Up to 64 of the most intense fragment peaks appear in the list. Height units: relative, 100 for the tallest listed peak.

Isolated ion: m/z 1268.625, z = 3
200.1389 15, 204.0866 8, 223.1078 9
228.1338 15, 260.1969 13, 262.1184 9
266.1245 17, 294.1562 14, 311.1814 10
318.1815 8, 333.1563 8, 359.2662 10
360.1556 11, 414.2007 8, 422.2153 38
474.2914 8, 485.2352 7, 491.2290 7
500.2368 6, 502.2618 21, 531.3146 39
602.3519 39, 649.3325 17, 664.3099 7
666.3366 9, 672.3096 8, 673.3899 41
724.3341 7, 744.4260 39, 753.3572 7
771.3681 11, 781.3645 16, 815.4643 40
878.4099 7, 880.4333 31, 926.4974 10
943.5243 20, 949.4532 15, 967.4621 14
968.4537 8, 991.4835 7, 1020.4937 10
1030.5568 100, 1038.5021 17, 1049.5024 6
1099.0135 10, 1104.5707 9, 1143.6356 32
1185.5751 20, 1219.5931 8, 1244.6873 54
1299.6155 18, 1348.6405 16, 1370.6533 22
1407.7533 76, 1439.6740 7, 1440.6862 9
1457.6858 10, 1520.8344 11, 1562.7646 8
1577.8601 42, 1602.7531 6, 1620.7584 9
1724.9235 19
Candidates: {"GVHQPFDVSAFNASYSDSGLFGIYTISQAAAAGDVIK": "almost certain, 99%"}
Molecular formula: C172H255N43O55 | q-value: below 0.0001 | From protein: Cytochrome b-c1 complex subunit 2, mitochondrial (LOC113932530, A0A6J2EFB9) | Residues: 316-352 | Taxon: Zalophus californianus | Observed mass: 3802.853 Da
Interpreted peaks:
200.1389 15 (n/a), 204.0866 8 (n/a), 223.1078 9 (n/a)
228.1338 15 (n/a), 260.1969 13 (y2), 262.1184 9 (internal-FN)
266.1245 17 (internal-HQ), 294.1562 14 (b3), 311.1814 10 (n/a)
318.1815 8 (internal-GLF), 333.1563 8 (internal-AFN), 359.2662 10 (y3)
360.1556 11 (internal-PFD), 414.2007 8 (n/a), 422.2153 38 (b4)
474.2914 8 (y4), 485.2352 7 (n/a), 491.2290 7 (n/a)
500.2368 6 (n/a), 502.2618 21 (n/a), 531.3146 39 (y5)
602.3519 39 (y6), 649.3325 17 (n/a), 664.3099 7 (n/a)
666.3366 9 (b6), 672.3096 8 (n/a), 673.3899 41 (y7)
724.3341 7 (n/a), 744.4260 39 (y8), 753.3572 7 (n/a)
771.3681 11 (n/a), 781.3645 16 (b7), 815.4643 40 (y9)
878.4099 7 (n/a), 880.4333 31 (b8), 926.4974 10 (y10-NH3)
943.5243 20 (y10), 949.4532 15 (b9-H2O), 967.4621 14 (b9)
968.4537 8 (n/a), 991.4835 7 (n/a), 1020.4937 10 (b10-H2O)
1030.5568 100 (y11), 1038.5021 17 (b10), 1049.5024 6 (n/a)
1099.0135 10 (n/a), 1104.5707 9 (n/a), 1143.6356 32 (y12)
1185.5751 20 (b11), 1219.5931 8 (n/a), 1244.6873 54 (y13)
1299.6155 18 (b12), 1348.6405 16 (n/a), 1370.6533 22 (b13)
1407.7533 76 (y14), 1439.6740 7 (b14-H2O), 1440.6862 9 (b14-H2O isotope)
1457.6858 10 (b14), 1520.8344 11 (y15), 1562.7646 8 (n/a)
1577.8601 42 (y16), 1602.7531 6 (n/a), 1620.7584 9 (b15)
1724.9235 19 (y17)
Looks chimeric with: NIIPFDQM[Oxidation]TIEDLNEVFPETR (2+, m/z 1269.12): b2 228.1338, y4 502.2618, y5 649.3325, y8 991.4835, y9 1104.5707, y10 1219.5931, y11 1348.6405, y13 1562.7646

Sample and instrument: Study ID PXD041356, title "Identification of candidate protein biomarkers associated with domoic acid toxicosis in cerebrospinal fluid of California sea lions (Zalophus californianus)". Species: Zalophus californianus. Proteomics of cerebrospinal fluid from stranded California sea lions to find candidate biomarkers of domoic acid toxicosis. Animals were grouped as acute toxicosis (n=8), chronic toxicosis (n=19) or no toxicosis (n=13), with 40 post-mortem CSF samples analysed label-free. The sample: material: cerebrospinal fluid; setting: stranded animals in rehabilitation, collected post-mortem. The enzyme used for digestion was trypsin. The spectra were recorded on Orbitrap Fusion Lumos.